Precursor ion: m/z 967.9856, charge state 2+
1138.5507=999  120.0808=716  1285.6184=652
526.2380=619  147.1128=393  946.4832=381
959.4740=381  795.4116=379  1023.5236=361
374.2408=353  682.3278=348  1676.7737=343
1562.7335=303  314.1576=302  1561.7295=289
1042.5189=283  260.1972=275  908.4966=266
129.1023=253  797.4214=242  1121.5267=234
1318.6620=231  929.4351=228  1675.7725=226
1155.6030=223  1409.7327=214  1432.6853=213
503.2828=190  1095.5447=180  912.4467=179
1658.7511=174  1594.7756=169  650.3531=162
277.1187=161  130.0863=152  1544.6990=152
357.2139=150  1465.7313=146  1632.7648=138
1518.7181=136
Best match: [Acetyl]-N[Deamidated]RPDGVLLDDFFENIK (strong, 90%)
Mods: acetylation on the N-terminus and deamidation on N1
Calculated monoisotopic mass: 1933.9422 Da
Explained intensity: 82%
Measured neutral mass: 1933.957 Da
Stretches of unproven order: N1-R2, P3-D4, G5-V6
Peak labels: F immonium = 120.0808, y1-H2O = 129.1023, y1-NH3 = 130.0863, y1 = 147.1128, y2 = 260.1972, internal FE = 277.1187, b2 = 314.1576, y3-NH3 = 357.2139, y3 = 374.2408, y4 = 503.2828, b4 = 526.2380, y5 = 650.3531, b6 = 682.3278, b7 = 795.4116, y6 = 797.4214, b8 = 908.4966, y7 = 912.4467, parent-NH3(2+) = 959.4740, b9 = 1023.5236, b10-NH3 = 1121.5267, b10 = 1138.5507, b11 = 1285.6184, y12 = 1409.7327, b12 = 1432.6853, b13-NH3 = 1544.6990, b13 = 1561.7295, b13+i = 1562.7335, b14-NH3 = 1658.7511, b14 = 1675.7725, b14+i = 1676.7737

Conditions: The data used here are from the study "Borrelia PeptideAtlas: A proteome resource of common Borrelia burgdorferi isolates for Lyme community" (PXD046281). Organism of origin: Borreliella burgdorferi. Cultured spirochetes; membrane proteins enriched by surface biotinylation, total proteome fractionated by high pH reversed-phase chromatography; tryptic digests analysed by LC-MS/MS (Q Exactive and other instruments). The sample: run type: fraction series; strain: B31-5A4; extract: total proteome, high pH reversed-phase fractionation; fraction: fraction 1.